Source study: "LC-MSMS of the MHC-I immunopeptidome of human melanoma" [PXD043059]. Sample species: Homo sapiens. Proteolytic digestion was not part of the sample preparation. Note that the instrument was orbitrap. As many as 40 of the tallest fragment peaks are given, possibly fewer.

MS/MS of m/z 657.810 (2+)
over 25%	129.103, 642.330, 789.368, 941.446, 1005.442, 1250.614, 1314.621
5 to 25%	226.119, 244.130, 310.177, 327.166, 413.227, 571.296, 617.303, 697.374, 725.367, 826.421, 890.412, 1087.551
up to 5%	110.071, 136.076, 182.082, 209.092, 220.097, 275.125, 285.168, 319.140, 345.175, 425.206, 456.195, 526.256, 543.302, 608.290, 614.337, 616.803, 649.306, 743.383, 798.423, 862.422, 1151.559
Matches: {"RQQGTAM(+15.99)TDKY": 0.99}
PTMs: oxidation on M7
Molecular formula: C53H87N17O20S
Share of listed intensity explained: 58%
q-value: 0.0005
Species: Homo sapiens
Neutral mass: 1313.605 Da
Residues the ladder does not order: R1-Q2, G4-T5
Fragment assignments:
136.076 Y immonium
182.082 y1
285.168 b2
310.177 y2
327.166 internal-TDK-H2O
345.175 internal-TDK
413.227 b3
425.206 y3
526.256 y4
543.302 a5
571.296 b5
614.337 a6
642.330 b6
649.306 parent-NH3++
725.367 b7-CH4SO
789.368 b7
826.421 b8-CH4SO
862.422 a8
890.412 b8
941.446 b9-CH4SO
1005.442 b9
1314.621 parent